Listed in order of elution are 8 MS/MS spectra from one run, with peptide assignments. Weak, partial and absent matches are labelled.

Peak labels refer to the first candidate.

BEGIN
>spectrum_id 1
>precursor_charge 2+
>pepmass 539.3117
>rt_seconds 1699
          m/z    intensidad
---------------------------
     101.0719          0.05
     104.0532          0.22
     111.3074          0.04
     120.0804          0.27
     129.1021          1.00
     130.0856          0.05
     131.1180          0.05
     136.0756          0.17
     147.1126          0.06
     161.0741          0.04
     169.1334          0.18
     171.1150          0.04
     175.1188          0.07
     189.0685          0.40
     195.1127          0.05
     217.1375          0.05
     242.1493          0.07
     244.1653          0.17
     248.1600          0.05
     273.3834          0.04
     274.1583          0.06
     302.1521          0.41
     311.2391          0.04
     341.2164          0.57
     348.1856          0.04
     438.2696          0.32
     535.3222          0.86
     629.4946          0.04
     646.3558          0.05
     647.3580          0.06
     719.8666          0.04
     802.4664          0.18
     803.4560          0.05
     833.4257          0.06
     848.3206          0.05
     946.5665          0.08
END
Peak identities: 147.1126 = y1; 244.1653 = y2; 341.2164 = y3; 438.2696 = y4; 535.3222 = y5; 946.5665 = y9; 189.0685 = b2; 302.1521 = b3; 129.1021 = y1-H2O; 130.0856 = y1-NH3; 646.3558 = y6-NH3; 161.0741 = a2; 274.1583 = a3; 195.1127 = int. PP; 242.1493 = int. LQ; 101.0719 = Q immonium; 104.0532 = M immonium
Candidate: MGILQPPPPK [0.99]
Error: +3.3 ppm; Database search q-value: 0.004; Order not shown by the fragments: L4-Q5

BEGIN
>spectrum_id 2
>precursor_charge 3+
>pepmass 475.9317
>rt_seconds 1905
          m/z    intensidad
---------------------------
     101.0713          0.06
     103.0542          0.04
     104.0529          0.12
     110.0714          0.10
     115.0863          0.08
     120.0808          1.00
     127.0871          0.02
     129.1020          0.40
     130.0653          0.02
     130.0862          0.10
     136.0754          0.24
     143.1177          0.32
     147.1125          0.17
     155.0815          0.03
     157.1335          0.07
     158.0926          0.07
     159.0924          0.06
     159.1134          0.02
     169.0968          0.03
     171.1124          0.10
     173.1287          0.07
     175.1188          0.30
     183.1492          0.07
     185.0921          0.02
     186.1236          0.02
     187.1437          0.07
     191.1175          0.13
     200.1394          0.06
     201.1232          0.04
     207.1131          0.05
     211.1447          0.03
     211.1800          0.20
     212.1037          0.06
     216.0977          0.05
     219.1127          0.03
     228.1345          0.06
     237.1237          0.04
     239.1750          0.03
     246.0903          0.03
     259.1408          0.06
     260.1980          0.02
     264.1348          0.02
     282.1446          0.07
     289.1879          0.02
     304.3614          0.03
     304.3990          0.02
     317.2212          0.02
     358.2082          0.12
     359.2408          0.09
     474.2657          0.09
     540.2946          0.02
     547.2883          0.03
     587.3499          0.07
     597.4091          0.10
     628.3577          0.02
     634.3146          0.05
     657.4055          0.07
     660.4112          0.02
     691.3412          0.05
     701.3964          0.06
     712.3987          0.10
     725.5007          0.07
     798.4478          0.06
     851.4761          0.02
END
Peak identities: 175.1188 = y1; 359.2408 = y3; 474.2657 = y4; 587.3499 = y5; 701.3964 = y6; 798.4478 = y7; 540.2946 = y10^2; 219.1127 = b2; 158.0926 = y1-NH3; 191.1175 = a2; 264.1348 = int. PPS-H2O; 282.1446 = int. PPS; 120.0808 = F immonium
Candidate: FAKPPSPNLDALR [0.98]
Error: -3.0 ppm; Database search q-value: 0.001; Source protein: Uncharacterized protein (PCOR1329_LOCUS52280, A0ABN9UW46); Order not shown by the fragments: F1-A2, P4-S6, A11-L12

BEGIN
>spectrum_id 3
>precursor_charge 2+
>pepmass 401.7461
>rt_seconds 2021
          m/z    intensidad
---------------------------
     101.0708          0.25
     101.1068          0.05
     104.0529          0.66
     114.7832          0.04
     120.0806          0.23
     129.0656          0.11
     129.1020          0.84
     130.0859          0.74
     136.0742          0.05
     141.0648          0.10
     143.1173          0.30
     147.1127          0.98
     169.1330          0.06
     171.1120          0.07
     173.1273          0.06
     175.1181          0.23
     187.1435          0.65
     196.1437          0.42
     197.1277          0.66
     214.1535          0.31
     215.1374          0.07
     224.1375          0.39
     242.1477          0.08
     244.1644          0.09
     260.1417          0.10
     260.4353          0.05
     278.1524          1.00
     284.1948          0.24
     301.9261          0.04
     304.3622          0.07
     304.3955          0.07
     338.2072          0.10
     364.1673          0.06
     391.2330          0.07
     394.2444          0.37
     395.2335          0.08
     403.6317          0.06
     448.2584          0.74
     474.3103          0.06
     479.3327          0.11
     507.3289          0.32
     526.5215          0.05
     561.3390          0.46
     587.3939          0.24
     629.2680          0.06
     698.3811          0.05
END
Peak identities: 147.1127 = y1; 278.1524 = y2; 391.2330 = y3; 448.2584 = y4; 561.3390 = y5; 242.1477 = b2; 129.1020 = y1-H2O; 130.0859 = y1-NH3; 260.1417 = y2-H2O; 224.1375 = b2-H2O; 338.2072 = b3-NH3; 394.2444 = b4-H2O; 395.2335 = b4-NH3; 507.3289 = b5-H2O; 101.0708 = a1; 214.1535 = a2; 143.1173 = int. LG-CO; 171.1120 = int. LG; 284.1948 = int. LLG; 101.1068 = K immonium; 104.0529 = M immonium
Candidate: QLLGIMK [0.45]; QLLGLMK [0.45]
The sequence fits with Ile and with Leu.

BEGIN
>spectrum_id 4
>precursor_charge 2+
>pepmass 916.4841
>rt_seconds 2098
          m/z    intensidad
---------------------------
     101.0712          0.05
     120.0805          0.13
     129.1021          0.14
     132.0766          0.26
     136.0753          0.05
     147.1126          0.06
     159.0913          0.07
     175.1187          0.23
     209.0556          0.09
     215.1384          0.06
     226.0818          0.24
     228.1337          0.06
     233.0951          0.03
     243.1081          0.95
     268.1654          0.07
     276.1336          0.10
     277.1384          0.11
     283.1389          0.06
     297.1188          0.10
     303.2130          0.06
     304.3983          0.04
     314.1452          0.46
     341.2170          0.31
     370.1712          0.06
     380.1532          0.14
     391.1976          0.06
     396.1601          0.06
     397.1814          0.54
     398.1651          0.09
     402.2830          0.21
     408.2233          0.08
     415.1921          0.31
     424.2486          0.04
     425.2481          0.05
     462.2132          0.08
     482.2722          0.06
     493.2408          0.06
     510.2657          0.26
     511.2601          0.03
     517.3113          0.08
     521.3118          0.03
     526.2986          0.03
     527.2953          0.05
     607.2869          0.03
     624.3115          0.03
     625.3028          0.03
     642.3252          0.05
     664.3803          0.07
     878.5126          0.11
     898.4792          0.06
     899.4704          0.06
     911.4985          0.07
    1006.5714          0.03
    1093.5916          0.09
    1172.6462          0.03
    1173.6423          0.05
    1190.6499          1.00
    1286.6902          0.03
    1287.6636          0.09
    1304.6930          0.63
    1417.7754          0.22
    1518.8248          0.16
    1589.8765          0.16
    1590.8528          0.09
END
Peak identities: 175.1187 = y1; 303.2130 = y2; 402.2830 = y3; 517.3113 = y4; 664.3803 = y5; 878.5126 = y7; 1006.5714 = y8; 1093.5916 = y9; 1190.6499 = y10; 1304.6930 = y11; 1417.7754 = y12; 1518.8248 = y13; 1589.8765 = y14; 243.1081 = b2; 314.1452 = b3; 415.1921 = b4; 642.3252 = b6; 1172.6462 = y10-H2O; 1286.6902 = y11-H2O; 1287.6636 = y11-NH3; 226.0818 = b2-NH3; 297.1188 = b3-NH3; 397.1814 = b4-H2O; 398.1651 = b4-NH3; 510.2657 = b5-H2O; 624.3115 = b6-H2O; 215.1384 = int. TI; 228.1337 = int. IN; 101.0712 = Q immonium; 120.0805 = F immonium
Candidate: NQATINPSQTLFDVKR [0.99]
Error: -2.8 ppm; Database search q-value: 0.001; Order not shown by the fragments: N1-Q2, T10-L11

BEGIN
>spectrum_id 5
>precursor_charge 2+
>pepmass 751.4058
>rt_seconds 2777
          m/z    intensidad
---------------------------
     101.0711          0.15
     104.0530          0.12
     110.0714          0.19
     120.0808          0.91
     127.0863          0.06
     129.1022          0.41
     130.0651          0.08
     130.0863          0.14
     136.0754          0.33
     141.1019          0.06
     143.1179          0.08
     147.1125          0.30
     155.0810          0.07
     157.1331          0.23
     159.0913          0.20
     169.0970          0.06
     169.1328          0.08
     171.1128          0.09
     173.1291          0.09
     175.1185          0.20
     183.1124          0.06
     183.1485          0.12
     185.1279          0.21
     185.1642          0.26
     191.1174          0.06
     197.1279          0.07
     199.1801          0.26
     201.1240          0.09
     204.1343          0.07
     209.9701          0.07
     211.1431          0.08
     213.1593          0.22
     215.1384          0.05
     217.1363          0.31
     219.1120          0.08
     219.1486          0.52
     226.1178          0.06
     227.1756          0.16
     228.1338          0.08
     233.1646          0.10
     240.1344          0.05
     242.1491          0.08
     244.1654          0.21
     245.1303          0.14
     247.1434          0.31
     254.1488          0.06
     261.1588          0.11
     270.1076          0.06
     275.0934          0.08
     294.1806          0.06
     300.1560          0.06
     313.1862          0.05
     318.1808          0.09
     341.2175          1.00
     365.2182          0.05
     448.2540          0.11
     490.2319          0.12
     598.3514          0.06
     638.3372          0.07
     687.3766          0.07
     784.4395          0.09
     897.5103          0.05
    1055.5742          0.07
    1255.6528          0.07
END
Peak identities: 147.1125 = y1; 244.1654 = y2; 341.2175 = y3; 598.3514 = y6; 784.4395 = y7; 897.5103 = y8; 1055.5742 = y10; 1255.6528 = y12; 247.1434 = b2; 318.1808 = b3; 129.1022 = y1-H2O; 130.0863 = y1-NH3; 219.1486 = a2; 143.1179 = int. GL-CO; 157.1331 = int. AL-CO; 171.1128 = int. GL; 183.1485 = int. LP-CO; 185.1279 = int. AL; 191.1174 = int. FA-CO; 211.1431 = int. LP; 219.1120 = int. FA; 365.2182 = int. GLPP; 120.0808 = F immonium; 159.0913 = W immonium
Candidate: VFAESALWSGLPPK [0.99]
Error: -0.4 ppm; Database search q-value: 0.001; Order not shown by the fragments: V1-F2, S5-A6, S9-L11

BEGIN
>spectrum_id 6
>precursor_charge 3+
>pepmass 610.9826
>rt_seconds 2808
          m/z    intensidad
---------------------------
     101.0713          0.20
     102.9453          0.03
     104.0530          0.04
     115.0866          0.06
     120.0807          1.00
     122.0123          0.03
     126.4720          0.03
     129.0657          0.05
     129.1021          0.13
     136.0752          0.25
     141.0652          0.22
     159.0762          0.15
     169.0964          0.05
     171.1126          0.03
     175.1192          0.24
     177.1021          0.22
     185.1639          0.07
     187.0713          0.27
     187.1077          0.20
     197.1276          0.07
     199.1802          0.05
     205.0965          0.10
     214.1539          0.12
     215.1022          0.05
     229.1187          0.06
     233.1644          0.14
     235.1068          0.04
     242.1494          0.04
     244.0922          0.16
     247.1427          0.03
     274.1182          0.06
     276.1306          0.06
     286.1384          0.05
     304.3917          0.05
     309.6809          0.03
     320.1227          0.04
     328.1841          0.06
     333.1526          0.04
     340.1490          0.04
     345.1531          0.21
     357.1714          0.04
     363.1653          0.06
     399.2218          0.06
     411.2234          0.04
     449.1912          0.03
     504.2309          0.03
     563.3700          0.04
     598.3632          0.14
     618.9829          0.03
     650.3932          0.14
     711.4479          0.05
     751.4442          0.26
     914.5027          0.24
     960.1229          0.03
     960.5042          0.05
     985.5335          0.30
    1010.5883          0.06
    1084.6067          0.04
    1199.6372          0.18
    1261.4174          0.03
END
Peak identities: 175.1192 = y1; 563.3700 = y4; 650.3932 = y5; 751.4442 = y6; 914.5027 = y7; 985.5335 = y8; 1084.6067 = y9; 1199.6372 = y10; 187.0713 = b2; 244.0922 = b3; 159.0762 = a2; 171.1126 = int. VA; 177.1021 = int. GF-CO; 187.1077 = int. DV-CO; 205.0965 = int. GF; 214.1539 = int. QI-CO; 215.1022 = int. DV; 229.1187 = int. ID; 235.1068 = int. AY; 242.1494 = int. QI; 286.1384 = int. DVA; 320.1227 = int. DGF; 328.1841 = int. IDV; 333.1526 = int. GFQ; 399.2218 = int. IDVA; 101.0713 = Q immonium; 120.0807 = F immonium; 136.0752 = Y immonium
Candidate: ADGFQIDVAYTSFLKR [0.99]
Error: -2.9 ppm; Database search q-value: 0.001; Source protein: phosphoglycerate mutase (2,3-diphosphoglycerate-dependent) (PCOR1329_LOCUS19983, A0ABN9REB1); Order not shown by the fragments: A1-D2, F4-I6, F13-K15

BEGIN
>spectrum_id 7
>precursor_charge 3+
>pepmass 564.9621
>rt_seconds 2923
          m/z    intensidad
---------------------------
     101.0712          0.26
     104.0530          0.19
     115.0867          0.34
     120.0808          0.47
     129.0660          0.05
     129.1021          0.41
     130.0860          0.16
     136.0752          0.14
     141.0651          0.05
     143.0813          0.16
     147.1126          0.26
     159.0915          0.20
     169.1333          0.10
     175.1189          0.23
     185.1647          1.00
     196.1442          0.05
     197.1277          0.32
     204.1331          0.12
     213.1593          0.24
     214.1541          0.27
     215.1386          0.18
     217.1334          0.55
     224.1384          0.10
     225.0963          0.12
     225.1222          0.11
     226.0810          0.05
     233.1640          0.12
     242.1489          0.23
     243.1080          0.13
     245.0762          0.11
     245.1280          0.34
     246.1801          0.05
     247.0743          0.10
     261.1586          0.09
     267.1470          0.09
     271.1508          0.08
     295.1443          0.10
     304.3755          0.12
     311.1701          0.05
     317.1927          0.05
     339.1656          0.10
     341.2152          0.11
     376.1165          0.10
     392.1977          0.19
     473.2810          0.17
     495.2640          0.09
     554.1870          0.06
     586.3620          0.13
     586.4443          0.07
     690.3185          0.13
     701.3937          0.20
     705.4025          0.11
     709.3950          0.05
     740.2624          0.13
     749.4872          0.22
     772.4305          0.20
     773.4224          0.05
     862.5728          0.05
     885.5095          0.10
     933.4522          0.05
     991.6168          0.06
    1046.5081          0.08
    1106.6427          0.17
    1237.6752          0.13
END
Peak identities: 147.1126 = y1; 204.1331 = y2; 690.3185 = y6; 933.4522 = y8; 1046.5081 = y9; 143.0813 = b2; 129.1021 = y1-H2O; 130.0860 = y1-NH3; 115.0867 = a2; 120.0808 = F immonium; 159.0915 = W immonium
Candidate: AAPFFLLDKWDNAGK [0.90]
Error: -1.6 ppm; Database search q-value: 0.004; Source protein: AB hydrolase-1 domain-containing protein (PCOR1329_LOCUS65693, A0ABN9WF42); Order not shown by the fragments: P3-L6, D8-K9, W10-A13

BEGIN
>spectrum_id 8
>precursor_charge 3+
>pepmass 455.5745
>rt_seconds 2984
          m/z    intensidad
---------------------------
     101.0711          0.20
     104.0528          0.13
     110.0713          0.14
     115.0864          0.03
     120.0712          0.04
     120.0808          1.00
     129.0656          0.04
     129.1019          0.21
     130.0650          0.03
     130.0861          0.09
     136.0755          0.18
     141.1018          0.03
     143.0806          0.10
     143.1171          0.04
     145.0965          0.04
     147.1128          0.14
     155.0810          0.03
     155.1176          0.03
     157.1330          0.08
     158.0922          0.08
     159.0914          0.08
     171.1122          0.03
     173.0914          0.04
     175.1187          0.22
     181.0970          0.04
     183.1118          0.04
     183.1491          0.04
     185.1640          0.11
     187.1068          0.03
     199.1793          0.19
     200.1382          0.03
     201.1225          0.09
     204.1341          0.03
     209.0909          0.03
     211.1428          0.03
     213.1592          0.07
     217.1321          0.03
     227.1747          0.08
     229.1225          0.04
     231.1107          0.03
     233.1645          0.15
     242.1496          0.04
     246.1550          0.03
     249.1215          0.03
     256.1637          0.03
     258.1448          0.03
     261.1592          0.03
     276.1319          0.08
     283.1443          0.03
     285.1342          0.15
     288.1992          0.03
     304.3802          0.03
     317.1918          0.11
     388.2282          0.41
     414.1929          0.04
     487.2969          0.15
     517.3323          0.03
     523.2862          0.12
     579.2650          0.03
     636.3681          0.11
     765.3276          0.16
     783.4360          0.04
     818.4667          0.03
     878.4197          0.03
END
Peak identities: 175.1187 = y1; 246.1550 = y2; 317.1918 = y3; 388.2282 = y4; 487.2969 = y5; 285.1342 = b2; 579.2650 = b4; 765.3276 = b6; 878.4197 = b7; 158.0922 = y1-NH3; 414.1929 = b3-H2O; 115.0864 = int. AA-CO; 143.0806 = int. AA; 143.1171 = int. VA-CO; 171.1122 = int. VA; 185.1640 = int. LV-CO; 213.1592 = int. LV; 242.1496 = int. VAA; 110.0713 = H immonium; 120.0808 = F immonium
Candidate: HFFFADLVAAAR [0.98]
Error: -1.5 ppm; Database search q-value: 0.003; Source protein: RING-type domain-containing protein (PCOR1329_LOCUS79338, A0ABN9XS90); Order not shown by the fragments: H1-F2, A5-D6

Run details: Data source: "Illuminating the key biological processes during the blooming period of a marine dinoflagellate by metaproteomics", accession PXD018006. Sample organism: Prorocentrum donghaiense. Metaproteomic comparison of field-collected cells of the bloom-forming marine dinoflagellate Prorocentrum donghaiense at non-bloom, mid-bloom and late-bloom stages, asking how high biomass growth is sustained under low CO2 and inorganic nutrients. The deposited runs appear to be high-pH fractions of peptide samples. The sample: material: cells (field phytoplankton); setting: coastal sea, dinoflagellate bloom area; extract: tryptic peptides, high-pH reversed-phase fraction. Digestion was done with trypsin. Mass spectrometer Q Exactive HF, fragmentation HCD.